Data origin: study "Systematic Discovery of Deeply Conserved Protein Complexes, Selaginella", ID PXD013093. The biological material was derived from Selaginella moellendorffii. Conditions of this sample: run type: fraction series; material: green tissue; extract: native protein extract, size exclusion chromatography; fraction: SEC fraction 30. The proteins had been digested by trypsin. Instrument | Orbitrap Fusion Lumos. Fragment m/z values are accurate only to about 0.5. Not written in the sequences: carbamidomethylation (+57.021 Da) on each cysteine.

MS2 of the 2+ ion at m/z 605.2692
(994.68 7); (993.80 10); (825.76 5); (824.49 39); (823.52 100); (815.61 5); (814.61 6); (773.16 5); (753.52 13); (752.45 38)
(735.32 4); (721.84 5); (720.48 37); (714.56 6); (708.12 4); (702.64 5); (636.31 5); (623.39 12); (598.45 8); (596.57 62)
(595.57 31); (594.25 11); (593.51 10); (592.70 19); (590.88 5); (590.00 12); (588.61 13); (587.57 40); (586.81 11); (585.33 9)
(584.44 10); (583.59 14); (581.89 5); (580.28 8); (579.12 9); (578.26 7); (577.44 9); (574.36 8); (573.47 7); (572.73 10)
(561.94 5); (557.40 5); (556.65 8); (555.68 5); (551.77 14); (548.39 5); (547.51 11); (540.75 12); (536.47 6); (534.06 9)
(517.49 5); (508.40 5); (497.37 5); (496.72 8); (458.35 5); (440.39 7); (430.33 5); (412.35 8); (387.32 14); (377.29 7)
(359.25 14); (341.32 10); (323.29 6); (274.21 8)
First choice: TDGIAEDDM(ox)VK
Assignment confidence: 0.99
Also possible: n/a
Chemical formula: C48H80N12O22S | Bonds covered: 6 of 10 | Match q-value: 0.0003 | Organism: Selaginella moellendorffii | Order taken from the database: T1-D2, D8-K11
Identified fragments: 823.52 is y_7; 596.57 is precursor-H2O^2; 587.57 is b_6; 824.49 is y_7+i; 752.45 is y_6; 387.32 is b_4; 359.25 is a_4; 588.61 is b_6+i; 753.52 is y_6+i; 623.39 is y_5; 274.21 is b_3; 412.35 is y_7^2; 440.39 is b_5-H2O; 430.33 is a_5; 458.35 is b_5; 497.37 is y_9^2; 508.40 is y_4; 735.32 is y_6-NH3